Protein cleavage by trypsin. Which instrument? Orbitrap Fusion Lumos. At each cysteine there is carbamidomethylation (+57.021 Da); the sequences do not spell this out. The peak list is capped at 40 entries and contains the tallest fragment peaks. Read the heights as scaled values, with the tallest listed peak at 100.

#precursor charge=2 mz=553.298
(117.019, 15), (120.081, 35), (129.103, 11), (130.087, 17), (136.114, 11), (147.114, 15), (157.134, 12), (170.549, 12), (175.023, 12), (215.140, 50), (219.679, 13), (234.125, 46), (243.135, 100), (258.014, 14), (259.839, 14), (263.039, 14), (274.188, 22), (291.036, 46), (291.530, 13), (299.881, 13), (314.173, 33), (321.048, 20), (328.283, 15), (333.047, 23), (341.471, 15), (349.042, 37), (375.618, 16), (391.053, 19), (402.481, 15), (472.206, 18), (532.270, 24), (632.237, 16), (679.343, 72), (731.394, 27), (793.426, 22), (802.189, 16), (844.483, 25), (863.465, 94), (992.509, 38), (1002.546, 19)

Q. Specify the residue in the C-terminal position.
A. Arginine, written R.

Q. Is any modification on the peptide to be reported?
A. No modification to report.

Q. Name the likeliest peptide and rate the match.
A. IEAIFEEVR
How sure: high, 99%

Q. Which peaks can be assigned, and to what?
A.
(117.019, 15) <?>, (120.081, 35) <immonium F>, (129.103, 11) <?>, (130.087, 17) <?>, (136.114, 11) <?>, (147.114, 15) <?>, (157.134, 12) <?>, (170.549, 12) <?>, (175.023, 12) <?>, (215.140, 50) <a2>, (219.679, 13) <?>, (234.125, 46) <?>, (243.135, 100) <b2>, (258.014, 14) <?>, (259.839, 14) <?>, (263.039, 14) <?>, (274.188, 22) <y2>, (291.036, 46) <?>, (291.530, 13) <?>, (299.881, 13) <?>, (314.173, 33) <b3>, (321.048, 20) <?>, (328.283, 15) <?>, (333.047, 23) <?>, (341.471, 15) <?>, (349.042, 37) <?>, (375.618, 16) <?>, (391.053, 19) <?>, (402.481, 15) <?>, (472.206, 18) <?>, (532.270, 24) <y4>, (632.237, 16) <?>, (679.343, 72) <y5>, (731.394, 27) <?>, (793.426, 22) <?>, (802.189, 16) <?>, (844.483, 25) <?>, (863.465, 94) <y7>, (992.509, 38) <y8>, (1002.546, 19) <?>

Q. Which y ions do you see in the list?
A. y2, y4, y5, y7 and y8.

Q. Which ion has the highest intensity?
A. mz=243.135; ion=b2; description=the first 2 residues (IE), charge 1+

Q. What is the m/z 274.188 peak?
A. m/z 274.188: y2, the last 2 residues (VR), charge 1+.

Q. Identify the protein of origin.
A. DNA repair protein rhp16, putative (PBANKA_1463700, A0A509AWK1), residues 1384 to 1392.